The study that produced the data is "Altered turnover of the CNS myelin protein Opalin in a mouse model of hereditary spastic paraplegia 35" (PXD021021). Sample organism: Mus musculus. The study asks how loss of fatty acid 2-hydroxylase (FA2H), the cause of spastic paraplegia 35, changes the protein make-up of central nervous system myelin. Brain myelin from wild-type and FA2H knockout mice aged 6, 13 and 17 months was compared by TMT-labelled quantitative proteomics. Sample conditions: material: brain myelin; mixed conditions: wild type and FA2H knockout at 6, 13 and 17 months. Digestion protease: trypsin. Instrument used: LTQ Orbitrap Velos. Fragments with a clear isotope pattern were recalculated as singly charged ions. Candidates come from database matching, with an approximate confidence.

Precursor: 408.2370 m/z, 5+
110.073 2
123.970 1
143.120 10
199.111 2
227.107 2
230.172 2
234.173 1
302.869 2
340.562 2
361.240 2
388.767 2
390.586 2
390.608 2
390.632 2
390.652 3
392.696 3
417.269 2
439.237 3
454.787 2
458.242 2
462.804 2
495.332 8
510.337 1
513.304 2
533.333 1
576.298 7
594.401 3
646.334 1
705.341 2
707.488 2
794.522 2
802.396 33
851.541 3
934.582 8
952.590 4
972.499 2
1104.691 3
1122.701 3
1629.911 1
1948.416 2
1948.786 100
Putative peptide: K[+229.1629]HVLSGTLGIPEHTYR
Match confidence: moderate
Also possible: [+229.1629]-KHVLSGTLGIPEHTYR [very weak]
The peaks do not settle the modification site.
From protein: Thy-1 membrane glycoprotein (Thy1, P01831)
Species: Mus musculus
Ions assigned, assuming the first:
439.237 y3
576.298 y4
705.341 y5
802.396 y6
458.242 y7++
972.499 y8
495.332 b2
594.401 b3
707.488 b4
794.522 b5
851.541 b6
952.590 b7
1122.701 b9
392.696 y6-H2O++
417.269 b6-H2O++
934.582 b7-H2O
1104.691 b9-H2O
110.073 imm H
230.172 tag ion